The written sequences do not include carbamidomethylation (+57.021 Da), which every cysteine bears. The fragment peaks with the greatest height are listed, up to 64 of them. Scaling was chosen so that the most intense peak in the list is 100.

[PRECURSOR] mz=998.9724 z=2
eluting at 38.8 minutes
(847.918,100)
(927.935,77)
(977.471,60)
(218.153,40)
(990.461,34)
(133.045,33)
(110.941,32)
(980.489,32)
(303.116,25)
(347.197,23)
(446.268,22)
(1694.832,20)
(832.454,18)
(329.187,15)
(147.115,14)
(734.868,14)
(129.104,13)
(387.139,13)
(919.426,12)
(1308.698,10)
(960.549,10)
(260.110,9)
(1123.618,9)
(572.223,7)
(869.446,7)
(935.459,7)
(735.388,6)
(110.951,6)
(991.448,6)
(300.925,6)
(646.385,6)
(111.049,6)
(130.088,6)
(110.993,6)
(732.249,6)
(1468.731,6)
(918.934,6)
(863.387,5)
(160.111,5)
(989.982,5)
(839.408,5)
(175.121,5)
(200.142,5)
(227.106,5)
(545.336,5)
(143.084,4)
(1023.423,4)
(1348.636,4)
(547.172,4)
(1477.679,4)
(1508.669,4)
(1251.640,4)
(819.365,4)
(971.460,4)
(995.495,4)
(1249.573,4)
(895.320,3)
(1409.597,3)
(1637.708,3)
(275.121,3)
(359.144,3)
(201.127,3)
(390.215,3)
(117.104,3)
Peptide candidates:
1) [Carbamyl]-VCPECGQYKGETVVEAK - 0.90
Molecular formula: C83H133N23O30S2
Precursor error: +13.6 ppm
Share of listed intensity explained: 68%
Taxon: Brochothrix thermosphacta
Observed mass: 1995.930 Da
Peaks accounted for: y(1) at 147.115; y(2) at 218.153; y(3) at 347.197; y(4) at 446.268; y(5) at 545.336; y(6) at 646.385; y(8) at 832.454; y(9) at 960.549; y(10) at 1123.618; y(12) at 1308.698; y(13) at 1468.731; y(13)++ at 734.868; y(15) at 1694.832; y(15)++ at 847.918; y(16)++ at 927.935; b(1) at 143.084; b(2) at 303.116; y(1)-H2O at 129.104; y(1)-NH3 at 130.088; y(2)-H2O at 200.142; y(2)-NH3 at 201.127; y(3)-H2O at 329.187; y(15)-NH3++ at 839.408; y(16)-H2O++ at 918.934; y(16)-NH3++ at 919.426; a(2) at 275.121; precursor-NH3++ at 990.461; PE internal at 227.106; CPE internal at 387.139; CPEC internal at 547.172; PECGQ internal at 572.223; C(cam) immonium at 133.045

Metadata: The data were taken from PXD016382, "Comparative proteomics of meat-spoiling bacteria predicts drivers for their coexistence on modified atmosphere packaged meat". Peptides were generated by digestion with trypsin. Setup: Q Exactive HF-X, HCD.